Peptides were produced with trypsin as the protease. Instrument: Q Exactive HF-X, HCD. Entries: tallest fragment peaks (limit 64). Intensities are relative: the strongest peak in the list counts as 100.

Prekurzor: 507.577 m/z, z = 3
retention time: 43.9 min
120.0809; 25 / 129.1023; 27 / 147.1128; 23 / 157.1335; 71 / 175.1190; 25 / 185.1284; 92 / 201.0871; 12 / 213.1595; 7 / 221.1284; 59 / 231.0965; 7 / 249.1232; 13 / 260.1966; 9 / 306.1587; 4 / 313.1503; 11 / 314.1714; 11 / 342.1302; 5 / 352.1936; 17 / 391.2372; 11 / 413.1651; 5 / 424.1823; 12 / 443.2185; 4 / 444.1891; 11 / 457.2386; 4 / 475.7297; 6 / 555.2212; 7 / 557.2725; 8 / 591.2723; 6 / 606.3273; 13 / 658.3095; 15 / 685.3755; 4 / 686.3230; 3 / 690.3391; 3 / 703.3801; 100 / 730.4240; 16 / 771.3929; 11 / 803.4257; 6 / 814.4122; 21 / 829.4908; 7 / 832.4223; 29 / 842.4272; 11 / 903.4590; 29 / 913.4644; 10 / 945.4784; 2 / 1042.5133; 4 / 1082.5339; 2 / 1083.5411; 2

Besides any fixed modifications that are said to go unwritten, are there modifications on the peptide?
Modifications to report: none.

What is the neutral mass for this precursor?
Result 1519.709 Da; calc: (m/z − 1.00728) × 3.

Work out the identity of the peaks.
[(175.1190, "y1 +R"), (306.1587, "y2 +M"), (443.2185, "y3 +H"), (658.3095, "y5 +NT"), (771.3929, "y6 +L"), (842.4272, "y7 +A"), (913.4644, "y8 +A"), (457.2386, "y8^2"), (1042.5133, "y9 +E"), (249.1232, "b2 +TF"), (221.1284, "a2"), (120.0809, "imm. F")]

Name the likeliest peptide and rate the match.
TFETEAALNTHMR (near certain, 99%)

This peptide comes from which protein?
Zinc finger protein 532 (Znf532, Q6NXK2), residues 1007 to 1019; the same sequence is also encoded elsewhere (other genes: 1).

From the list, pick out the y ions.
y1, y2, y3, y5, y6, y7, y8 and y9.

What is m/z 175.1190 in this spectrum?
m/z 175.1190 is assigned as y1, that is, the last residue (R), charge 1+.